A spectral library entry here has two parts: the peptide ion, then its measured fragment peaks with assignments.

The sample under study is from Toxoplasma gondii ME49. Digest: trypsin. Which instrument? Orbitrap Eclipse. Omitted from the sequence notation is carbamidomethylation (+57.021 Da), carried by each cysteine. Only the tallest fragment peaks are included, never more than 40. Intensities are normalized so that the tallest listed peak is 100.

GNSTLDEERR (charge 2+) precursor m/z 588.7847
127.0495; 12 | 129.1014; 11 | 155.0444; 12 b2-17 | 172.0708; 35 b2 | 175.1182; 77 y1 | 241.0921; 10 b3-18 | 259.1024; 16 b3 | 295.1555; 81 |
297.1186; 11 | 313.2086; 13 y2-18 | 315.1287; 12 | 324.1294; 19 | 331.2194; 64 y2 | 342.1400; 28 b4-18 | 343.1243; 12 b4-17 | 409.2128; 10 y6^2 |
443.2356; 13 y3-17 | 459.7358; 24 y7^2 | 460.2609; 26 y3 | 494.2439; 11 y8-18^2 | 503.2508; 46 y8^2 | 551.7634; 11 y9-17^2 | 560.2710; 13 y9^2 | 562.7495; 17 |
566.7725; 23 | 570.7740; 11 | 571.2669; 39 | 572.2787; 25 y4-17 | 579.7782; 100 p-18^2 | 580.2714; 78 p-17^2 | 644.3004; 12 | 687.3043; 71 y5-17 |
704.3301; 19 y5 | 800.3871; 59 y6-17 | 817.4160; 16 y6 | 846.3470; 11 b8 | 901.4359; 33 y7-17 | 988.4658; 31 y8-17 | 1002.4460; 47 b9 | 1020.4584; 46
ID confidence: near certain, 99%

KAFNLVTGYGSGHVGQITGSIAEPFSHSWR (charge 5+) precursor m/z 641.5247
120.0800; 6 imm(F) | 129.1014; 9 | 136.0751; 30 imm(Y) | 193.0965; 6 | 240.1334; 6 | 444.2233; 8 b4-17 | 448.2337; 9 y3 | 458.7247; 56 y7^2 |
461.2488; 11 b4 | 514.2406; 15 y8-18^2 | 546.3392; 7 a5 | 557.3084; 19 b5-17 | 558.7646; 16 y9^2 | 574.3345; 57 b5 | 585.2903; 9 y4 | 615.3031; 7 y10^2 |
623.2886; 7 | 652.3430; 12 | 658.8251; 9 y11^2 | 667.3394; 7 | 672.3221; 16 y5 | 673.4050; 18 b6 | 687.3348; 16 y12^2 | 737.8576; 10 y13^2 |
738.3610; 11 y13^2 M+1 | 753.3953; 7 | 808.9122; 26 b16^2 | 809.4149; 34 b16^2 M+1 | 819.3918; 14 y6 | 831.4675; 12 b8 | 844.4097; 6 y24^3 | 865.4521; 9 b17^2 |
865.9552; 11 b17^2 M+1 | 899.4289; 9 | 916.4421; 100 y7 | 944.4246; 10 | 953.4772; 19 | 1045.4840; 22 y8 | 1057.5078; 7 | 1116.5212; 36 y9
ID confidence: near certain, 99%